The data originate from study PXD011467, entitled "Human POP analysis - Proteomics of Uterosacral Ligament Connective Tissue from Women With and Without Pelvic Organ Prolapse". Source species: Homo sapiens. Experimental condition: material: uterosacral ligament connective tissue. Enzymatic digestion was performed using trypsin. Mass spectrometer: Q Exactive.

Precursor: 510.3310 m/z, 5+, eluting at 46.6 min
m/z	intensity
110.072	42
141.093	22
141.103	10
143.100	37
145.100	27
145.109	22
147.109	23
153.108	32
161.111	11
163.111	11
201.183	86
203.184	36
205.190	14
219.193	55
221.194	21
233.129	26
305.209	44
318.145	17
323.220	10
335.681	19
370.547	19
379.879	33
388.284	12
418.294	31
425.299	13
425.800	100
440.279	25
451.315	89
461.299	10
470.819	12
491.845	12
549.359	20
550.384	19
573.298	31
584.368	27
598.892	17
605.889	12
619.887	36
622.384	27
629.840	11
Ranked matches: {"[iTRAQ8plex]-LK[iTRAQ8plex]PYGALVDK[iTRAQ8plex]VK[iTRAQ8plex]": 0.99}
Chemical formula: C91[13C]28H203N27[15N]4O28 | Monoisotopic mass: 2546.6235 Da | Precursor mass error: -1.9 ppm | From protein: Collagen alpha-1(VI) chain (COL6A1, P12109) | Protein positions: 52-63 | Neutral mass: 2546.619 Da
Ions assigned:
m/z 305.209: intact tag
m/z 318.145: internal-PYG
m/z 418.294: b1
m/z 425.800: b2++
m/z 451.315: y1
m/z 491.845: y3++
m/z 549.359: y4++
m/z 550.384: y2
m/z 584.368: b5++
m/z 598.892: y5++
m/z 619.887: b6++